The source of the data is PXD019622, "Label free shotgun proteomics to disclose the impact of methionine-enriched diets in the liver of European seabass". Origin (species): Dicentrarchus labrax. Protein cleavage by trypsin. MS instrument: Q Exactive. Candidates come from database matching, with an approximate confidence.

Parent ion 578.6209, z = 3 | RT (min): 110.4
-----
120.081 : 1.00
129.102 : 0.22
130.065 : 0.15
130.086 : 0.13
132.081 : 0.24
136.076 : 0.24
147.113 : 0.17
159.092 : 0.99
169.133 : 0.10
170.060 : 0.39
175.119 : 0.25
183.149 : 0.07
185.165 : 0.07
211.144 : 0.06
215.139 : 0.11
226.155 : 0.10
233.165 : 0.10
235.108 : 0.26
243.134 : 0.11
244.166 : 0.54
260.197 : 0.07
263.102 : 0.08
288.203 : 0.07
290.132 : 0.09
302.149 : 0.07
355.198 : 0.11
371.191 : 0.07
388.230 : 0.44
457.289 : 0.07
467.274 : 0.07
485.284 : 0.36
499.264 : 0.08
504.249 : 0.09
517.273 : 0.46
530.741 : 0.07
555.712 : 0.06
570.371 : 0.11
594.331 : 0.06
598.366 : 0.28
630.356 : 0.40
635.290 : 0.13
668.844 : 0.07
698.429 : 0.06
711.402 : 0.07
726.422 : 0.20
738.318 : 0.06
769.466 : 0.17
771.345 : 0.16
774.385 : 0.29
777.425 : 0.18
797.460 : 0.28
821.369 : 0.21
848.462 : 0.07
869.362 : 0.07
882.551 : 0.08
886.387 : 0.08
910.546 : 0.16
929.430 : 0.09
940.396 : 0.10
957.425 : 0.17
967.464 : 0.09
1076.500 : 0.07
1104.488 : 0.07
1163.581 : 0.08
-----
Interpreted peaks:
immonium F 120.081
immonium W 159.092
y1 175.119
int. LE-CO 215.139
int. LE 243.134
y4 388.230
y5-H2O 499.264
y5 517.273
y6 630.356
b6-NH3 738.318
y14++ 774.385
y7 777.425
y8 848.462
b7-NH3 869.362
b7 886.387
a8 929.430
b8-NH3 940.396
b8 957.425
a9 1076.500
b9 1104.488
Rank 1: WPDREAMAFLEGGVR
Probability correct: 99%
Modifications: none | Calculated mass: 1732.8355 Da | Matched intensity: 45% | Bond coverage: 7 of 14 | Source protein: Medium-chain acyl-CoA ligase ACSF2, mitochondrial (acsf2, A0A8C4DG55) | Neutral mass: 1732.841 Da